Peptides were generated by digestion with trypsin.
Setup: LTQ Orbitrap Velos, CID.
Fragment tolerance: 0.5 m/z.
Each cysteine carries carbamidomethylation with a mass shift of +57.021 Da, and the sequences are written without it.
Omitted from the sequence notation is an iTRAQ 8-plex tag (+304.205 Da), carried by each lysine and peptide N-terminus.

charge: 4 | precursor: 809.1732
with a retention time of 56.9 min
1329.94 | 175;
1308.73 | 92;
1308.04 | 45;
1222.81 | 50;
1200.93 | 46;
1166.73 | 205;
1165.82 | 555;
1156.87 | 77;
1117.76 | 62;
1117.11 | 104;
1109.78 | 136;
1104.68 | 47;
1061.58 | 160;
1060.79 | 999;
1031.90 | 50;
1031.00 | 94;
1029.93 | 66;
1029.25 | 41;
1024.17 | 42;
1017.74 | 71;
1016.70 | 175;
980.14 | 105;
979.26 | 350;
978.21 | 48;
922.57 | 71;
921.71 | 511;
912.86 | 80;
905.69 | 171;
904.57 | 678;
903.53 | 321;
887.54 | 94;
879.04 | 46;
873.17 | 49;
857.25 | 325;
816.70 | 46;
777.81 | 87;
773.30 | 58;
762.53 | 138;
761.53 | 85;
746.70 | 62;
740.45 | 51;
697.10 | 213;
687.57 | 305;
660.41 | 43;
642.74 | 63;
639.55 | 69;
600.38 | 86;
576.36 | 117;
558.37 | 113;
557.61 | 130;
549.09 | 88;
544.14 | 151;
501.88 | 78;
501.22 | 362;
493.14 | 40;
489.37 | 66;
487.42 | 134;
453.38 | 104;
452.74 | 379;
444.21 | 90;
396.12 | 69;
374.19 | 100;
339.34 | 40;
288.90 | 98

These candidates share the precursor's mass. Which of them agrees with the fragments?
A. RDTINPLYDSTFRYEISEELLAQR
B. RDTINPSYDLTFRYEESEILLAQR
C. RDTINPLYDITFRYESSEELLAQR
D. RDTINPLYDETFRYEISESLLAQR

D, namely RDTINPLYDETFRYEISESLLAQR.

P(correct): 99%
Interpreted peaks: {"b2++": 288.90, "b3++": 339.34, "y3+": 374.19, "b5++ or y8++": 452.74, "y4+": 487.42, "b6++": 501.22, "b2+": 576.36, "y5+": 600.38, "b8++": 639.55, "b3-NH3+": 660.41, "y6+": 687.57, "b9++ or b14+++": 697.10, "b10++": 761.53, "a4+": 762.53, "y19+++ or b16+++": 777.81, "y7+": 816.70, "y14++": 857.25, "b5-NH3+": 887.54, "y8+": 903.53, "b5+": 904.57, "b5+ isotope": 905.69, "y15++": 921.71, "y16++": 979.26, "y9+": 1016.70, "y9+ isotope": 1017.74, "y17++": 1060.79, "b15++": 1109.78, "y18++": 1117.11, "y19++": 1165.82, "y20++": 1222.81, "y11+": 1308.73, "y22++": 1329.94}